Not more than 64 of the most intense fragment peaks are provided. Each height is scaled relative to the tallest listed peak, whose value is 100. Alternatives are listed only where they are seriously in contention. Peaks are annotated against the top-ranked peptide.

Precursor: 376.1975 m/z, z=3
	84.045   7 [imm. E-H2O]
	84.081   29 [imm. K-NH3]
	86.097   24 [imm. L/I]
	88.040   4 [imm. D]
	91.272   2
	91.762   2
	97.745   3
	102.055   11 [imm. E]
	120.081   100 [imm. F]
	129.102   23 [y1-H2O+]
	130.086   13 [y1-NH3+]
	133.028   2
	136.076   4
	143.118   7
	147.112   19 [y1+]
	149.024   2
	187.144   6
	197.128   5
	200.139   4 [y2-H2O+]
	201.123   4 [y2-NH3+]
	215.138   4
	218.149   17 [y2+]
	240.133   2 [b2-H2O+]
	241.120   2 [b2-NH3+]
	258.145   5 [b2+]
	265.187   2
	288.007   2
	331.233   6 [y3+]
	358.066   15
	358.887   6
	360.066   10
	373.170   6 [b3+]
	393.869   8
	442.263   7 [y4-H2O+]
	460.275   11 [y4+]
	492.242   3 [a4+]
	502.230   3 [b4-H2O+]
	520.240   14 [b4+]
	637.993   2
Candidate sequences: {"KEDFFEIAK": "confident, 99%"}
Mods: none
Error: +0.0 ppm
Explained intensity: 80%
Backbone bonds with an ion: 7 of 8
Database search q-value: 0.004
Precursor neutral mass: 1125.571 Da
Specificity: one end was not made by the enzyme
Stretches of unproven order: K1-E2

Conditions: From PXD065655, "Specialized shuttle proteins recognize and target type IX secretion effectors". The sample is from Flavobacterium johnsoniae. Experimental condition: strain: CJ1827 (streptomycin-resistant derivative of ATCC 17061); material: cell lysate; medium: Casitone Yeast Extract (CYE); extract: anti-GFP co-immunoprecipitation after DSSO cross-linking. The digesting enzyme was trypsin. Tandem mass spectra were obtained on Q Exactive Plus. Processing: isotope clusters collapsed and converted to charge 1; other peaks left as measured.